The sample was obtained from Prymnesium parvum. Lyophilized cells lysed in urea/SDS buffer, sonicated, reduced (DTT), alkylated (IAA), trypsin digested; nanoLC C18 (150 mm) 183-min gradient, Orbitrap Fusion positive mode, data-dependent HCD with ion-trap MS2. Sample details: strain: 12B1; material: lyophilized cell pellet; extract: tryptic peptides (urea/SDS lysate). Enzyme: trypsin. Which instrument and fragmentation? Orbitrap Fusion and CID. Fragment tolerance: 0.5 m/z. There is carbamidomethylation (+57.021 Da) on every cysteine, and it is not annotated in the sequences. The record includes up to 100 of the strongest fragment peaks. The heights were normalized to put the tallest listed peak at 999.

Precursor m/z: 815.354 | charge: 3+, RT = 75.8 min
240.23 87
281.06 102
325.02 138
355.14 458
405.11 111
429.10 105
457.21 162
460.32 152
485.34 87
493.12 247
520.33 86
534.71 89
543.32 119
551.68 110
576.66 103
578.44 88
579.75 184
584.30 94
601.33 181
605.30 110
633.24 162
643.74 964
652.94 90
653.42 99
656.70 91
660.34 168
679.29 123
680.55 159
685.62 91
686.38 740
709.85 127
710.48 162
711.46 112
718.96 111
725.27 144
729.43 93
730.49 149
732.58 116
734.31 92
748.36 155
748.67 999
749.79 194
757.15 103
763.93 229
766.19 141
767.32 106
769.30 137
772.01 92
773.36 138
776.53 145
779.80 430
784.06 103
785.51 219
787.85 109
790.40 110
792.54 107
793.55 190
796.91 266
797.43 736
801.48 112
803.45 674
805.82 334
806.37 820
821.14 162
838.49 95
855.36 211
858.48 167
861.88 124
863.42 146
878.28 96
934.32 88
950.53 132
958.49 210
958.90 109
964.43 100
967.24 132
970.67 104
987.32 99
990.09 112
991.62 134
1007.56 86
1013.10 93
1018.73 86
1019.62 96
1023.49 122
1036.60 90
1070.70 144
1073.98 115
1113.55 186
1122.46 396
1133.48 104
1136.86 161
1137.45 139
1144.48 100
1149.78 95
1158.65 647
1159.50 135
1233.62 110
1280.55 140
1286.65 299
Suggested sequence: AEPPWDHDPLPSDEGDPENQAK
Posterior probability: 99%
Modifications: none
Elemental formula: C105H150N28O40
Monoisotopic mass: 2443.0564 Da
Intensity explained: 35%
Source protein: cGMP-dependent protein kinase (AB1Y20_006698, A0AB34J133)
Protein positions: 223-244
Organism: Prymnesium parvum
Observed mass: 2443.040 Da
Matched peaks: 460.32 = y4, 686.38 = y6, 801.48 = y7, 858.48 = y8, 987.32 = y9, 1286.65 = y12, 643.74 = y12++, 806.37 = y15++, 1073.98 = y19++, 1122.46 = y20++, 1158.65 = b10, 729.43 = b13++, 1149.78 = b21++, 797.43 = y15-H2O++, 748.67 = y14++ or y20+++, 1159.50 = b10 isotope